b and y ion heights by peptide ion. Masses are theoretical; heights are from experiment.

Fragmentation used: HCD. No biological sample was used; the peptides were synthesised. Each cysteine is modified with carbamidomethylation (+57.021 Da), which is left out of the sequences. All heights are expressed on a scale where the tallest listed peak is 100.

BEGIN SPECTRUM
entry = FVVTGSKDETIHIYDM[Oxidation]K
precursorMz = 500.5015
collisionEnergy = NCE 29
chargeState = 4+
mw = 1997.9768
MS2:
mz=584.954 int=100 "y15^3"
mz=551.931 int=42 "y14^3"
mz=294.148 int=38 "y2"
mz=247.144 int=28 "b2"
mz=776.869 int=23 "y13^2"
mz=618.298 int=22 "b16^3"
mz=617.977 int=22 "y16^3"
mz=827.393 int=18 "y14^2"
mz=411.694 int=15 "y6^2"
mz=572.238 int=12 "y4"
mz=685.323 int=11 "y5"
mz=518.249 int=9 "y13^3"
mz=591.314 int=6 "b6"
mz=795.912 int=6 "b14^2"
mz=822.381 int=5 "y6"
mz=147.113 int=5 "y1"
mz=530.944 int=4 "b14^3"
mz=640.795 int=4 "y10^2"
mz=704.842 int=4 "y11^2"
mz=583.282 int=4 "y9^2"
mz=409.175 int=3 "y3"
mz=468.236 int=2 "y7^2"
mz=748.359 int=1 "y12^2"
mz=518.760 int=1 "y8^2"
END SPECTRUM

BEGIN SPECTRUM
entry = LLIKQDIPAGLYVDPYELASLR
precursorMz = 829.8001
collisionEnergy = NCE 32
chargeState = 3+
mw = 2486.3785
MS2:
mz=948.515 int=100 "y8"
mz=1063.542 int=46 "y9"
mz=824.524 int=30 "b7"
mz=1049.635 int=27 "b10"
mz=1162.610 int=25 "y10"
mz=474.761 int=16 "y8^2"
mz=559.356 int=13 "y5"
mz=525.321 int=13 "b10^2"
mz=688.399 int=13 "y6"
mz=1325.674 int=12 "y11"
mz=851.462 int=11 "y7"
mz=227.175 int=10 "b2"
mz=711.440 int=10 "b6"
mz=446.272 int=8 "y4"
mz=375.235 int=6 "y3"
mz=175.119 int=6 "y1"
mz=581.863 int=4 "b11^2"
mz=532.275 int=3 "y9^2"
mz=992.614 int=3 "b9"
mz=596.413 int=2 "b5"
mz=461.292 int=2 "b8^2"
mz=496.811 int=2 "b9^2"
mz=340.259 int=2 "b3"
mz=1495.779 int=2 "y13"
mz=1539.878 int=2 "b14"
mz=832.438 int=2 "y15^2"
mz=288.203 int=1 "y2"
mz=412.766 int=1 "b7^2"
mz=356.224 int=1 "b6^2"
mz=1566.816 int=1 "y14"
mz=1424.851 int=1 "b13"
mz=1100.599 int=1 "b20^2"
mz=1438.758 int=1 "y12"
mz=468.354 int=1 "b4"
mz=426.235 int=1 "y7^2"
mz=1663.869 int=1 "y15"
mz=663.395 int=1 "b12^2"
mz=888.980 int=1 "y16^2"
END SPECTRUM

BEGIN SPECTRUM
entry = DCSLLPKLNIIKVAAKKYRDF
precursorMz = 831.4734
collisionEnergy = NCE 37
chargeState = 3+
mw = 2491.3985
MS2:
mz=952.578 int=100 "y16^2"
mz=363.097 int=93 "b3"
mz=998.542 int=73 "y8"
mz=1097.610 int=65 "y9"
mz=927.497 int=59 "b8"
mz=927.505 int=59 "y7"
mz=276.065 int=46 "b2"
mz=1225.705 int=44 "y10"
mz=166.086 int=42 "y1"
mz=728.373 int=37 "y5"
mz=856.468 int=34 "y6"
mz=600.278 int=21 "y4"
mz=1338.789 int=20 "y11"
mz=840.004 int=19 "y14^2"
mz=1009.120 int=18 "y17^2"
mz=476.181 int=17 "b4"
mz=549.309 int=15 "y9^2"
mz=589.265 int=14 "b5"
mz=783.458 int=12 "b14^2"
mz=783.462 int=12 "y13^2"
mz=1041.540 int=12 "b9"
mz=613.356 int=9 "y10^2"
mz=464.252 int=8 "b8^2"
mz=464.256 int=8 "y7^2"
END SPECTRUM

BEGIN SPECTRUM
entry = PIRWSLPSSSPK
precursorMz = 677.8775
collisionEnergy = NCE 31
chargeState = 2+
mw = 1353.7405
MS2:
mz=244.166 int=100 "y2"
mz=1111.589 int=60 "b10"
mz=753.441 int=37 "b6"
mz=602.314 int=25 "y6"
mz=331.198 int=15 "y3"
mz=147.113 int=15 "y1"
mz=1024.557 int=13 "b9"
mz=937.525 int=12 "b8"
mz=988.510 int=10 "y9"
mz=367.245 int=8 "b3"
mz=418.230 int=5 "y4"
mz=640.357 int=5 "b5"
mz=572.809 int=5 "y10^2"
mz=211.144 int=4 "b2"
mz=802.430 int=4 "y8"
mz=494.759 int=4 "y9^2"
mz=469.266 int=3 "b8^2"
mz=715.398 int=3 "y7"
mz=425.750 int=3 "b7^2"
mz=629.351 int=3 "y11^2"
mz=1144.611 int=3 "y10"
mz=505.262 int=3 "y5"
mz=556.298 int=1 "b10^2"
mz=377.224 int=1 "b6^2"
mz=850.493 int=1 "b7"
mz=553.325 int=1 "b4"
END SPECTRUM

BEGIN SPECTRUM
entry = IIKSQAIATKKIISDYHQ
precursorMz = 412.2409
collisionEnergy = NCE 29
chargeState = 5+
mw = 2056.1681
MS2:
mz=649.258 int=100 "y5"
mz=652.354 int=97 "y11^2"
mz=447.199 int=82 "y3"
mz=147.076 int=78 "y1"
mz=284.135 int=71 "y2"
mz=762.342 int=50 "y6"
mz=744.414 int=41 "y13^2"
mz=875.426 int=40 "y7"
mz=611.007 int=37 "y16^3"
mz=562.226 int=34 "y4"
mz=1003.521 int=29 "y8"
mz=568.309 int=29 "y15^3"
mz=708.896 int=23 "y12^2"
mz=641.398 int=23 "b6"
mz=591.882 int=21 "b11^2"
mz=616.835 int=19 "y10^2"
mz=566.311 int=16 "y9^2"
mz=227.175 int=13 "b2"
mz=502.264 int=13 "y8^2"
mz=851.960 int=9 "y15^2"
mz=435.238 int=9 "y11^3"
mz=325.132 int=4 "y5^2"
mz=472.933 int=4 "y12^3"
END SPECTRUM

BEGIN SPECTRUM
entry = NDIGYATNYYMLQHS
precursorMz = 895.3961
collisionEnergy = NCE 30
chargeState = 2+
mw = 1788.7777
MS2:
mz=230.077 int=100 "b2"
mz=343.161 int=41 "b3"
mz=243.109 int=31 "y2"
mz=400.183 int=22 "b4"
mz=1447.631 int=22 "y12"
mz=1227.546 int=21 "y10"
mz=615.292 int=20 "y5"
mz=484.251 int=20 "y4"
mz=1156.509 int=18 "y9"
mz=778.355 int=18 "y6"
mz=371.167 int=14 "y3"
mz=941.419 int=10 "y7"
mz=1055.462 int=9 "y8"
mz=1390.610 int=6 "y11"
mz=634.283 int=5 "b6"
mz=563.246 int=4 "b5"
END SPECTRUM

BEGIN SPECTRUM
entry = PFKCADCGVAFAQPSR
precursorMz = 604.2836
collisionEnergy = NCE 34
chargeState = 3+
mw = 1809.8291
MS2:
mz=776.405 int=100 "y7"
mz=705.368 int=84 "y6"
mz=558.299 int=71 "y5"
mz=359.204 int=44 "y3"
mz=175.119 int=38 "y1"
mz=487.262 int=20 "y4"
mz=936.370 int=16 "b8"
mz=468.689 int=13 "b8^2"
mz=932.495 int=12 "y9"
mz=245.128 int=10 "b2"
mz=719.318 int=10 "b6"
mz=373.223 int=8 "b3"
mz=360.163 int=7 "b6^2"
mz=262.151 int=6 "y2"
mz=518.223 int=5 "b9^2"
mz=875.473 int=5 "y8"
mz=783.861 int=4 "y14^2"
mz=879.349 int=4 "b7"
END SPECTRUM

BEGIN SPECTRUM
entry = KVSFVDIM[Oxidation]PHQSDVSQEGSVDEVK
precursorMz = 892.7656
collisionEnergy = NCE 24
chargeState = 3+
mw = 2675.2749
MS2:
mz=1225.063 int=100 "y22^2"
mz=870.905 int=44 "y16^2"
mz=1274.597 int=34 "y23^2"
mz=1216.058 int=28 "b22^2"
mz=1000.965 int=28 "y18^2"
mz=1000.973 int=28 "b18^2"
mz=800.395 int=28 "b14^2"
mz=1058.479 int=24 "y19^2"
mz=228.171 int=20 "b2"
mz=750.861 int=19 "b13^2"
mz=676.366 int=19 "b6"
mz=1077.506 int=18 "y10"
mz=1151.536 int=18 "b21^2"
mz=1176.574 int=16 "y11"
mz=1108.013 int=16 "y20^2"
mz=147.113 int=16 "y1"
mz=1181.547 int=13 "y21^2"
mz=862.415 int=13 "y8"
mz=561.340 int=13 "b5"
mz=649.832 int=12 "b11^2"
mz=1265.592 int=11 "b23^2"
mz=375.224 int=11 "y3"
mz=693.348 int=10 "b12^2"
mz=733.373 int=10 "y7"
mz=246.181 int=9 "y2"
mz=789.451 int=9 "b7"
mz=944.423 int=8 "y17^2"
mz=1094.023 int=8 "b20^2"
mz=315.203 int=8 "b3"
mz=462.271 int=7 "b4"
mz=972.462 int=7 "b17^2"
mz=1378.633 int=7 "y13"
mz=1740.803 int=7 "y16"
mz=490.251 int=6 "y4"
mz=843.911 int=6 "b15^2"
END SPECTRUM

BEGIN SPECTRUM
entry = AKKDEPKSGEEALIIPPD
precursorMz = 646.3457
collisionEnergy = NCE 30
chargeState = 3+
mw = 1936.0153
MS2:
mz=328.150 int=100 "y3"
mz=231.098 int=34 "y2"
mz=748.901 int=33 "b14^2"
mz=692.359 int=33 "b13^2"
mz=805.443 int=14 "b15^2"
mz=635.817 int=7 "b12^2"
mz=572.304 int=4 "b5"
mz=683.367 int=3 "y13^2"
mz=797.452 int=3 "b7"
mz=200.139 int=2 "b2"
mz=1383.711 int=2 "b13"
mz=441.234 int=2 "y4"
mz=1496.796 int=1 "b14"
mz=443.261 int=1 "b4"
mz=853.970 int=1 "b16^2"
mz=669.357 int=1 "b6"
mz=600.299 int=1 "b11^2"
mz=1270.627 int=1 "b12"
mz=134.045 int=1 "y1"
mz=1070.548 int=1 "b10"
mz=1199.590 int=1 "b11"
mz=884.484 int=1 "b8"
mz=535.777 int=1 "b10^2"
mz=941.505 int=1 "b9"
END SPECTRUM

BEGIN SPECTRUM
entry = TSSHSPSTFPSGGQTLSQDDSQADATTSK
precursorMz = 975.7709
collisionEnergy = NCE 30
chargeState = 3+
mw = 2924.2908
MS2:
mz=932.411 int=100 "b9"
mz=1353.576 int=77 "y13"
mz=1138.486 int=59 "y11"
mz=500.210 int=46 "b5"
mz=507.277 int=37 "y5"
mz=436.240 int=36 "y4"
mz=622.304 int=34 "y6"
mz=693.341 int=34 "y7"
mz=908.432 int=33 "y9"
mz=1023.459 int=33 "y10"
mz=997.451 int=32 "y20^2"
mz=335.193 int=27 "y3"
mz=1266.544 int=24 "y12"
mz=785.342 int=21 "b8"
mz=234.145 int=21 "y2"
mz=821.400 int=19 "y8"
mz=730.326 int=16 "b15^2"
mz=413.178 int=15 "b4"
mz=1358.597 int=14 "b14"
mz=1466.661 int=14 "y14"
mz=1230.539 int=10 "b13"
mz=684.295 int=9 "b7"
mz=1116.496 int=8 "b11"
mz=1173.517 int=8 "b12"
mz=299.135 int=7 "b6^2"
mz=1459.645 int=7 "b15"
mz=147.113 int=6 "y1"
mz=1567.708 int=4 "y15"
mz=597.263 int=4 "b6"
mz=679.802 int=3 "b14^2"
mz=905.409 int=3 "y18^2"
mz=677.292 int=3 "y13^2"
mz=633.776 int=3 "y12^2"
mz=615.773 int=3 "b13^2"
mz=786.868 int=2 "b16^2"
END SPECTRUM

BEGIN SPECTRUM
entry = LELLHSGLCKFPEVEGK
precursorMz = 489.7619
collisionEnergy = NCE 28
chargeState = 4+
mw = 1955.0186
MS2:
mz=571.971 int=100 "y15^3"
mz=614.985 int=73 "y16^3"
mz=658.341 int=63 "y6"
mz=243.134 int=50 "b2"
mz=329.674 int=26 "y6^2"
mz=496.582 int=26 "y13^3"
mz=744.369 int=24 "y13^2"
mz=534.277 int=21 "y14^3"
mz=675.840 int=21 "y12^2"
mz=204.134 int=19 "y2"
mz=403.208 int=13 "y7^2"
mz=805.409 int=11 "y7"
mz=632.324 int=9 "y11^2"
mz=547.271 int=7 "y9^2"
mz=800.911 int=7 "y14^2"
mz=432.245 int=6 "y4"
mz=432.253 int=6 "b8^2"
mz=561.288 int=6 "y5"
mz=147.113 int=5 "y1"
mz=356.218 int=5 "b3"
mz=303.684 int=5 "b5^2"
mz=333.177 int=4 "y3"
mz=433.569 int=4 "b11^3"
mz=649.850 int=3 "b11^2"
mz=467.256 int=3 "y8^2"
mz=750.414 int=3 "b7"
mz=603.978 int=3 "b16^3"
mz=576.316 int=2 "b10^2"
mz=603.813 int=2 "y10^2"
mz=584.971 int=2 "b15^3"
mz=812.432 int=2 "b14^2"
mz=933.504 int=2 "y8"
mz=762.898 int=1 "b13^2"
mz=863.499 int=1 "b8"
mz=606.361 int=1 "b5"
mz=1023.529 int=1 "b9"
mz=450.896 int=1 "y12^3"
mz=347.200 int=1 "b6^2"
END SPECTRUM

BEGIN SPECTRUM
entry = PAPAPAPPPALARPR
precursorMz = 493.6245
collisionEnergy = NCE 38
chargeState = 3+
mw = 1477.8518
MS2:
mz=487.798 int=100 "y9^2"
mz=169.097 int=90 "b2"
mz=604.351 int=81 "b13^2"
mz=175.119 int=67 "y1"
mz=439.272 int=63 "y8^2"
mz=877.537 int=25 "y8"
mz=571.843 int=22 "y11^2"
mz=266.150 int=21 "b3"
mz=390.746 int=20 "y7^2"
mz=523.317 int=16 "y10^2"
mz=780.484 int=15 "y7"
mz=337.187 int=12 "b4"
mz=602.330 int=8 "b7"
END SPECTRUM